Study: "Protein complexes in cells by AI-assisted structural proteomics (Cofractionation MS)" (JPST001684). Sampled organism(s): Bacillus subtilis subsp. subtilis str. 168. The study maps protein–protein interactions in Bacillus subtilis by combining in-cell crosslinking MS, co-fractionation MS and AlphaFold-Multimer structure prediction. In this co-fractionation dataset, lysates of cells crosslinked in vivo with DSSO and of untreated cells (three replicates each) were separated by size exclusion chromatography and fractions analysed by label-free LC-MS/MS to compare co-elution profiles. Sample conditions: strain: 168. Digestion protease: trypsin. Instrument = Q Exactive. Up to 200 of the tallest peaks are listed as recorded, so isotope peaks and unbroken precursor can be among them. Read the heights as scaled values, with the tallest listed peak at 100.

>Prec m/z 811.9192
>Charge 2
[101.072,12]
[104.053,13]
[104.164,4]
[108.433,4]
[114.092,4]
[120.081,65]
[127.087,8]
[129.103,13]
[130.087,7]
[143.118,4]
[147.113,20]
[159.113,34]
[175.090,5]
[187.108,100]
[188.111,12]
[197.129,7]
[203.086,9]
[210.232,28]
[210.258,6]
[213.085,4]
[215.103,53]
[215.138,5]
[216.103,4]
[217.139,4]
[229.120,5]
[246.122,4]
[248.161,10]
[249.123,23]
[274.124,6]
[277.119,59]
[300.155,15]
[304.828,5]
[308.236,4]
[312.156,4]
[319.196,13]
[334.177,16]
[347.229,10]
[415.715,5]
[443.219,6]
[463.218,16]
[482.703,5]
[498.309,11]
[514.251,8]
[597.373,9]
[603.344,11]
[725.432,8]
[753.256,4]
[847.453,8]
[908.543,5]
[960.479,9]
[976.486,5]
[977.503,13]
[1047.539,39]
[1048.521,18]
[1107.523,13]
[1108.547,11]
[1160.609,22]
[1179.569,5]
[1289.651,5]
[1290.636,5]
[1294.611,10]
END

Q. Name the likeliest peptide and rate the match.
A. SVFEISDEINGLATK
Estimated confidence: very strong, 99%

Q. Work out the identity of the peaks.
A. 120.081: Imm-F, 129.103: y1-18, 130.087: y1-17, 147.113: y1, 159.113: a2, 187.108: b2, 188.111: b2+i, 248.161: y2, 249.123: internal FE-28, 277.119: internal FE, 319.196: y3, 334.177: b3, 463.218: b4, 603.344: y6, 1047.539: y10, 1160.609: y11, 1289.651: y12